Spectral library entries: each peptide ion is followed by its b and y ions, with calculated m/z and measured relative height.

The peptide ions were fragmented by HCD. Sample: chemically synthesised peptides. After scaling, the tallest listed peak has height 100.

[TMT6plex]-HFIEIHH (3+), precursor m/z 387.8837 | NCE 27
-----
156.08, 73 y1
184.12, 9 b1++
257.65, 13 b2++
293.14, 15 y2
314.19, 7 b3++
324.68, 4 y5++
367.23, 100 b1
378.72, 18 b4++
398.21, 6 y6++
406.22, 11 y3
503.79, 5 b6++
514.30, 60 b2
535.26, 40 y4
627.38, 8 b3
648.35, 17 y5
756.42, 32 b4
795.41, 2 y6
869.51, 24 b5
-----

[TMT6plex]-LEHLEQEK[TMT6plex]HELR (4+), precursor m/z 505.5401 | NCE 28
-----
175.12, 20 y1
288.20, 40 y2
305.18, 60 b3++
361.72, 20 b4++
426.24, 33 b5++
456.28, 7 y5++
470.93, 60 y9+++
472.30, 40 b2
489.29, 20 b8+++
490.27, 13 b6++
520.81, 13 y6++
534.97, 13 b9+++
554.30, 7 y4
577.99, 67 b10+++
584.84, 53 y7++
609.36, 60 b3
615.68, 20 b11+++
649.36, 100 y8++
705.90, 40 y9++
-----

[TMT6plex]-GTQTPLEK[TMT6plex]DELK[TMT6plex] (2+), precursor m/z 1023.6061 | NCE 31
-----
287.19, 15 b1
376.28, 62 y1
388.24, 11 b2
489.36, 28 y2
516.30, 29 b3
617.35, 93 b4
618.40, 79 y3
714.91, 46 b9++
715.44, 60 y8++
733.43, 19 y4
765.96, 23 y9++
779.43, 24 b10++
827.48, 18 b6
835.97, 42 b11++
880.51, 11 y11++
956.53, 42 b7
1090.69, 40 y5
1219.73, 17 y6
1313.78, 14 b8
1428.81, 69 b9
1429.87, 100 y8
1530.91, 15 y9
1557.85, 13 b10
-----

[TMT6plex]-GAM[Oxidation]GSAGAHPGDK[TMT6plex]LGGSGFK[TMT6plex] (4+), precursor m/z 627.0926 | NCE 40
-----
120.08, 4 imm. F
287.19, 2 b1
358.23, 5 b2
376.28, 16 y1
493.24, 2 b9++
505.26, 2 b3
507.63, 7 y11+++
523.34, 4 y2
553.32, 3 y12+++
562.29, 2 b4
580.37, 7 y3
626.39, 23 y8++
649.32, 4 b5
667.40, 6 y4
683.91, 8 y9++
712.42, 18 y10++
720.35, 4 b6
724.42, 7 y5
760.95, 100 y11++
777.38, 17 b7
781.44, 17 y6
829.47, 3 y12++
848.41, 26 b8
862.96, 2 b14++
893.50, 7 y14++
894.52, 8 y7
972.54, 1 y16++
985.47, 2 b9
-----

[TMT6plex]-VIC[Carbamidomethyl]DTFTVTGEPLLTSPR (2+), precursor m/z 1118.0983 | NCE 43
-----
175.12, 17 y1
272.17, 21 y2
329.24, 100 b1
359.20, 11 y3
442.32, 30 b2
460.25, 8 y4
573.34, 7 y5
602.35, 9 b3
717.38, 52 b4
783.47, 45 y7
818.43, 18 b5
965.50, 17 b6
969.54, 5 y9
1066.54, 12 b7
1070.58, 6 y10
1165.61, 4 b8
1169.65, 6 y11
1270.70, 4 y12
1417.77, 7 y13
1518.82, 8 y14
-----

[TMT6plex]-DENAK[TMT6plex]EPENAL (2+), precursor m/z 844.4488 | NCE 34
-----
203.14, 2 y2
317.18, 3 y3
345.20, 32 b1
474.24, 19 b2
508.79, 29 b5++
543.28, 15 y5
573.31, 100 b6++
588.28, 16 b3
607.83, 1 y9++
621.84, 12 b7++
659.32, 12 b4
686.36, 52 b8++
743.38, 81 b9++
778.90, 38 b10++
1016.58, 7 b5
1029.58, 5 y7
1100.61, 4 y8
1145.62, 12 b6
1214.66, 4 y9
1343.70, 4 y10
1371.72, 2 b8
-----

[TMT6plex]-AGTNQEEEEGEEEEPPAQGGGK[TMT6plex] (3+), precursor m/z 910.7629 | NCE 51
-----
217.15, 5 y2++
301.21, 47 b1
358.23, 43 b2
373.72, 4 y6++
376.28, 27 y1
422.25, 7 y7++
433.30, 29 y2
459.28, 45 b3
470.77, 7 y8++
490.32, 30 y3
547.34, 100 y4
573.32, 67 b4
675.40, 24 y5
701.38, 48 b5
746.44, 30 y6
830.42, 34 b6
843.49, 29 y7
940.54, 9 y8
959.46, 21 b7
1088.51, 7 b8
-----

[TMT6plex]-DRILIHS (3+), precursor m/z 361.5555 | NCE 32
-----
106.05, 17 y1
243.11, 15 y2
251.15, 31 b2++
307.69, 19 b3++
345.20, 14 b1
364.24, 100 b4++
420.78, 66 b5++
489.31, 5 b6++
501.30, 3 b2
614.38, 4 b3
727.47, 17 b4
840.55, 4 b5
-----